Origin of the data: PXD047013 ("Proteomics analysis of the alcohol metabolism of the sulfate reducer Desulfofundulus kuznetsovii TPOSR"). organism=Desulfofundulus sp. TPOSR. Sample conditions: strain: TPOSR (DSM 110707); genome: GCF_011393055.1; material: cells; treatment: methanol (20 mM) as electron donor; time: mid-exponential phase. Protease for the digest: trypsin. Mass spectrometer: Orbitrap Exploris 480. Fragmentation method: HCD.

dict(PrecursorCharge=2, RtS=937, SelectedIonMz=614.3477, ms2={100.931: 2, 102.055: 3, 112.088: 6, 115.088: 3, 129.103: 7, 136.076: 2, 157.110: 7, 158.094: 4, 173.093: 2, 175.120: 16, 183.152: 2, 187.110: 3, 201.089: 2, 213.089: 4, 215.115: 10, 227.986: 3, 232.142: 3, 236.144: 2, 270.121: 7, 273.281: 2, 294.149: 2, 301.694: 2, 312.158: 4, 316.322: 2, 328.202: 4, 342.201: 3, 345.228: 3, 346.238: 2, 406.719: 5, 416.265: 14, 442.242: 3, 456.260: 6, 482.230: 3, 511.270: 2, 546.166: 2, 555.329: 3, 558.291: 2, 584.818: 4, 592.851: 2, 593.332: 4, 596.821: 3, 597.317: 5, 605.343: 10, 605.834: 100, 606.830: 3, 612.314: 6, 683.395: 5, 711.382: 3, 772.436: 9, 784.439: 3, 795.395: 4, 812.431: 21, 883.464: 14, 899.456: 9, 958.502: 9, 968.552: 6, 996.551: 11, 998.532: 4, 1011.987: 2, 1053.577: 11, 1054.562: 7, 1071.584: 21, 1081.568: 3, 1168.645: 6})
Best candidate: RLGEVQEAIGR
Posterior probability: 99%
Molecular formula: C51H90N18O17
Monoisotopic mass: 1226.6731 Da
Mass error: +6.3 ppm
Cleavages seen: 9 of 10
Source protein: MoxR-like ATPase (SAMN02745219_00196, A0A1M6ALU6)
Location: 38-48
Measured neutral mass: 1226.681 Da
Annotation: 102.055 is E immonium, 112.088 is R-NH3 immonium, 157.110 is y1-H2O, 158.094 is y1-NH3, 173.093 is int(EA-CO), 175.120 is y1, 201.089 is int(EA), 215.115 is y2-NH3, 232.142 is y2, 328.202 is y3-NH3, 342.201 is b6^2, 345.228 is y3, 406.719 is b7^2, 416.265 is y4, 442.242 is b8^2, 456.260 is b4, 555.329 is b5, 605.343 is parent-H2O^2, 605.834 is parent-NH3^2, 683.395 is b6, 772.436 is y7, 784.439 is a7, 812.431 is b7, 883.464 is b8, 958.502 is y9, 968.552 is a9, 996.551 is b9, 1053.577 is b10, 1054.562 is y10-NH3, 1071.584 is y10